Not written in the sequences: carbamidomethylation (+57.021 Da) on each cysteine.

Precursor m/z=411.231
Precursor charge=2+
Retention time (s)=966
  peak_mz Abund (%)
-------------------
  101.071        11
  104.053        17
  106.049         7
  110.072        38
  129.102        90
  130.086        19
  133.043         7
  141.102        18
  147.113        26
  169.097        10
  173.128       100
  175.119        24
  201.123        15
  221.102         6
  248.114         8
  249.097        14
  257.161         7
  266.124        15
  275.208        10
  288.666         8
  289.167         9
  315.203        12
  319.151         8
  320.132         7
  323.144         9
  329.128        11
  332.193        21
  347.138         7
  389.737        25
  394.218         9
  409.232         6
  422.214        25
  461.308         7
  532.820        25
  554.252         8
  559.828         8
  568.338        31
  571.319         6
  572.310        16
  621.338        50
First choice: TVCSVKK [strong]
Modifications: only the fixed ones
Elemental formula: C34H64N10O11S
Calculated monoisotopic mass: 820.4477 Da
Explained intensity: 47%
Cleavages seen: 4 of 6
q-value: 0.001
Residues the ladder does not order: T1-V2, S4-V5
What each peak is: 129.102 (y1-18), 130.086 (y1-17), 133.043 (imm. C(cam)), 147.113 (y1), 173.128 (a2), 201.123 (b2), 275.208 (y2), 315.203 (int(SVK)), 329.128 (int(VCS-18)), 347.138 (int(VCS)), 461.308 (y4), 621.338 (y5)

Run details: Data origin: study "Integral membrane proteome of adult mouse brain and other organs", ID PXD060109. The sample under study is from Mus musculus. The sample: genotype: wild type; material: bladder; extract: integral membrane fraction (carbonate-extracted); time: adult. The proteins underwent trypsin digestion.